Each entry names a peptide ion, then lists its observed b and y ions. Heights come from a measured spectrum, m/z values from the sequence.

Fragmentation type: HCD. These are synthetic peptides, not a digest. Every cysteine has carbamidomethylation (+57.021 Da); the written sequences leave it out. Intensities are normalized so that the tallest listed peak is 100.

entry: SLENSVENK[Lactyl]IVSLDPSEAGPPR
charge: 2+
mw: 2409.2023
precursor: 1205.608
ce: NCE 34
175.119 = 6 = y1 | 201.123 = 5 = b2
272.172 = 2 = y2 | 330.166 = 4 = b3
369.224 = 4 = y3 | 426.246 = 7 = y4
444.209 = 6 = b4 | 497.283 = 12 = y5
531.241 = 4 = b5 | 626.326 = 2 = y6
630.309 = 3 = b6 | 713.358 = 2 = y7
810.410 = 100 = y8 | 873.395 = 1 = b8
925.437 = 11 = y9 | 1038.521 = 7 = y10
1073.511 = 6 = b9 | 1125.553 = 26 = y11
1224.622 = 24 = y12 | 1337.706 = 15 = y13
1537.822 = 4 = y14 | 1651.865 = 4 = y15
1780.908 = 5 = y16 | 1879.976 = 2 = y17
END

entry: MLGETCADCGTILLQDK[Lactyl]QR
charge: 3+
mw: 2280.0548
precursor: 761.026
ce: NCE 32
175.119 = 36 = y1 | 245.132 = 19 = b2
252.150 = 3 = y3²⁺ | 302.153 = 13 = b3
303.178 = 28 = y2 | 373.693 = 6 = y5²⁺
430.235 = 8 = y6²⁺ | 431.196 = 11 = b4
486.777 = 5 = y7²⁺ | 503.294 = 21 = y3
532.244 = 4 = b5 | 543.319 = 4 = y8²⁺
618.321 = 44 = y4 | 746.379 = 88 = y5
759.883 = 4 = y12²⁺ | 763.311 = 3 = b7
859.463 = 100 = y6 | 972.547 = 70 = y7
1085.631 = 16 = y8 | 1243.700 = 3 = y10
END

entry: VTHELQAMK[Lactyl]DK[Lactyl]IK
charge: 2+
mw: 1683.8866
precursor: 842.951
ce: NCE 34
147.113 = 30 = y1 | 201.123 = 50 = b2
260.197 = 21 = y2 | 338.182 = 42 = b3
460.313 = 29 = y3 | 467.225 = 54 = b4
575.340 = 21 = y4 | 580.309 = 23 = b5
708.367 = 13 = b6 | 742.893 = 46 = y11²⁺
775.456 = 27 = y5 | 779.405 = 18 = b7
793.416 = 10 = y12²⁺ | 906.496 = 32 = y6
910.445 = 12 = b8 | 977.534 = 56 = y7
1105.592 = 35 = y8 | 1110.561 = 7 = b9
1218.676 = 62 = y9 | 1225.588 = 20 = b10
1347.719 = 100 = y10 | 1425.704 = 7 = b11
1484.778 = 7 = y11
END

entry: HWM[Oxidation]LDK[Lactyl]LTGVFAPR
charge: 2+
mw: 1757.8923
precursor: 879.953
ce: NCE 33
175.119 = 43 = y1 | 272.172 = 30 = y2
324.146 = 100 = b2 | 343.209 = 14 = y3
490.277 = 18 = y4 | 646.367 = 17 = y6
747.415 = 25 = y7 | 860.499 = 22 = y8
1060.615 = 27 = y9 | 1175.642 = 12 = y10
1288.726 = 25 = y11 | 1435.761 = 11 = y12
END

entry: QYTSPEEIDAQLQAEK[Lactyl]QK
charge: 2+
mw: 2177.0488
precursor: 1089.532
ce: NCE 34
147.113 = 16 = y1 | 275.171 = 18 = y2
292.129 = 69 = b2 | 393.177 = 41 = b3
475.287 = 76 = y3 | 480.209 = 12 = b4
604.330 = 47 = y4 | 675.367 = 90 = y5
803.426 = 51 = y6 | 835.347 = 4 = b7
849.931 = 7 = y14²⁺ | 916.510 = 68 = y7
1025.502 = 4 = y17²⁺ | 1044.568 = 30 = y8
1115.605 = 62 = y9 | 1134.495 = 4 = b10
1230.632 = 100 = y10 | 1343.717 = 45 = y11
1375.638 = 5 = b12 | 1472.759 = 25 = y12
1601.802 = 8 = y13 | 1698.854 = 58 = y14
1703.776 = 5 = b15 | 1785.886 = 12 = y15
1886.934 = 11 = y16
END

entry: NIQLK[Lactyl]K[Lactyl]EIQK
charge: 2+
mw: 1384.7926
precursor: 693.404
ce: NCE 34
147.113 = 39 = y1 | 228.134 = 61 = b2
275.171 = 26 = y2 | 356.193 = 60 = b3
388.255 = 31 = y3 | 459.269 = 8 = y6²⁺
469.277 = 10 = b4 | 515.811 = 5 = y7²⁺
517.298 = 42 = y4 | 717.414 = 87 = y5
917.530 = 95 = y6 | 1030.614 = 100 = y7
1158.673 = 71 = y8
END

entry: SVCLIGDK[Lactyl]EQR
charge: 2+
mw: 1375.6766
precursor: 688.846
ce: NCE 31
175.119 = 10 = y1 | 187.108 = 15 = b2
303.178 = 10 = y2 | 347.138 = 1 = b3
374.185 = 1 = y5²⁺ | 402.696 = 1 = y6²⁺
432.220 = 8 = y3 | 459.238 = 3 = y7²⁺
473.239 = 1 = b8²⁺ | 515.780 = 1 = y8²⁺
573.307 = 1 = b5 | 595.795 = 1 = y9²⁺
630.328 = 2 = b6 | 632.336 = 18 = y4
747.363 = 13 = y5 | 804.385 = 100 = y6
917.469 = 56 = y7 | 1030.553 = 23 = y8
1074.514 = 1 = b9
END

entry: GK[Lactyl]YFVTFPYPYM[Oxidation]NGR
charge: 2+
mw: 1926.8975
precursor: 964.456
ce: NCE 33
175.119 = 60 = y1 | 258.145 = 100 = b2
421.208 = 60 = b3 | 753.335 = 16 = y6
1013.451 = 84 = y8 | 1160.519 = 28 = y9
1261.567 = 33 = y10
END

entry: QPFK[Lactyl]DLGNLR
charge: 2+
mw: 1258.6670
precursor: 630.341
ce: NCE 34
175.119 = 19 = y1 | 226.119 = 1 = b2
288.203 = 8 = y2 | 373.187 = 11 = b3
402.246 = 6 = y3 | 444.251 = 6 = y7²⁺
459.267 = 44 = y4 | 517.785 = 5 = y8²⁺
566.311 = 7 = y9²⁺ | 572.352 = 69 = y5
573.303 = 1 = b4 | 687.378 = 100 = y6
887.495 = 35 = y7 | 1034.563 = 58 = y8
1085.563 = 1 = b9 | 1131.616 = 4 = y9
END

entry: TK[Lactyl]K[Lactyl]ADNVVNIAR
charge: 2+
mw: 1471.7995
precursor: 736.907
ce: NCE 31
175.119 = 21 = y1 | 246.156 = 23 = y2
302.171 = 66 = b2 | 359.240 = 6 = y3
473.283 = 13 = y4 | 486.267 = 1 = y9²⁺
502.287 = 29 = b3 | 572.352 = 21 = y5
573.324 = 7 = b4 | 586.325 = 4 = y10²⁺
671.420 = 6 = y6 | 686.383 = 14 = y11²⁺
785.463 = 20 = y7 | 802.394 = 1 = b6
900.490 = 36 = y8 | 971.527 = 100 = y9
1171.643 = 95 = y10 | 1227.658 = 1 = b10
1371.759 = 3 = y11
END

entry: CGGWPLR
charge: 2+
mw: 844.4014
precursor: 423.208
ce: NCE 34
175.119 = 94 = y1 | 218.059 = 20 = b2
275.081 = 39 = b3 | 288.203 = 13 = y2
385.256 = 100 = y3 | 571.335 = 15 = y4
628.357 = 41 = y5 | 685.378 = 53 = y6
END